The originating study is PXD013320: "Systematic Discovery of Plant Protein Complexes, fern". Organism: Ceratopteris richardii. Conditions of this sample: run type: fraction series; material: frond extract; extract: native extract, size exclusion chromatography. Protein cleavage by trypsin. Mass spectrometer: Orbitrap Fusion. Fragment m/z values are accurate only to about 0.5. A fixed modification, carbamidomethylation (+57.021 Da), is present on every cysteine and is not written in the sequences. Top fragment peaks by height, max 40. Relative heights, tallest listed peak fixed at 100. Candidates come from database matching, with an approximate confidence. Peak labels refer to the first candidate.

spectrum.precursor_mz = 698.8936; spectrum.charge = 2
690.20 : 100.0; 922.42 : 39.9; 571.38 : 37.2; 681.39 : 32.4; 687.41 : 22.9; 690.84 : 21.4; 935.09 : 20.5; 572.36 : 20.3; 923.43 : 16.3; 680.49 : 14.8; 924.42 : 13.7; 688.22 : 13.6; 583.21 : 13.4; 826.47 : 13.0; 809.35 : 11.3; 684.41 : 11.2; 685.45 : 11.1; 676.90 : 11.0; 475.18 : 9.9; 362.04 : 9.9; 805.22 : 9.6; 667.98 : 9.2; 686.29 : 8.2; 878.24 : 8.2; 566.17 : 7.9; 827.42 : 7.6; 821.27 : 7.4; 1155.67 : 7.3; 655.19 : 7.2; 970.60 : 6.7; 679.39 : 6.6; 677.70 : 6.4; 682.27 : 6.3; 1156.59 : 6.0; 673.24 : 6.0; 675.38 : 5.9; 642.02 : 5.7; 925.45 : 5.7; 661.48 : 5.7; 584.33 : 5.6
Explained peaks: {"y5": 571.38, "y6 +I": 684.41, "y11": 1155.67, "b8": 826.47, "b6-NH3": 583.21, "b8-NH3": 809.35, "p-H2O^2+": 690.20, "b6-NH3 isotope": 584.33, "b8 isotope": 827.42, "y11 isotope": 1156.59}
Possible identities:
1. QIADGDLIPSLVR	0.90
PTMs: none
Calculated monoisotopic mass: 1395.7722 Da
Mass error: +0.3 ppm
Bonds covered: 3 of 12
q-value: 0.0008
Source protein: NADP-dependent glyceraldehyde-3-phosphate dehydrogenase (KP509_04G012500, A0A8T2UXD0)
Precursor neutral mass: 1395.773 Da